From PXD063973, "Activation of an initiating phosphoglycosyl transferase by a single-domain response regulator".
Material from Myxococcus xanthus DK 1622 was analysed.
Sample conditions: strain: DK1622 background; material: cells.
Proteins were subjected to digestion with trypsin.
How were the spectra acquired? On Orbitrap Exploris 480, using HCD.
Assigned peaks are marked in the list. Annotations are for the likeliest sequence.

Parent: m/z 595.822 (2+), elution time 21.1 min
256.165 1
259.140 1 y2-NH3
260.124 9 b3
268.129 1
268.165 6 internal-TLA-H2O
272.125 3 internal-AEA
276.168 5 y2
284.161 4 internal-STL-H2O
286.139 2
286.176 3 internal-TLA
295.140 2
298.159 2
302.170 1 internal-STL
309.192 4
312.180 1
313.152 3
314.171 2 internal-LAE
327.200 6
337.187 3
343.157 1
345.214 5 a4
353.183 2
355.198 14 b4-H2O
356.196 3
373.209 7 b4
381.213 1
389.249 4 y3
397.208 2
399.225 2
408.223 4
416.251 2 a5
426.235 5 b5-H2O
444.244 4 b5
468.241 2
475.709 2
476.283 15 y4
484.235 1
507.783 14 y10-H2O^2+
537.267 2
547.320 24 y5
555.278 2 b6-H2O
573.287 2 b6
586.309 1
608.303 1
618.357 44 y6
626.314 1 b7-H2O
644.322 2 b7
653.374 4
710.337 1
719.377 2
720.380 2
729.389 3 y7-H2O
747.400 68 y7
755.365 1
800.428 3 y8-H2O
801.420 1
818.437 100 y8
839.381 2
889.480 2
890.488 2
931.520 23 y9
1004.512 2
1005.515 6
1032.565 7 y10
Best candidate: ASTLAEAASLTR [99%]
Mods: none
Monoisotopic mass: 1189.6303 Da
Explained intensity: 84%
Bonds covered: 9 of 11
Species: Myxococcus xanthus
Order taken from the database: A1-S2, T11-R12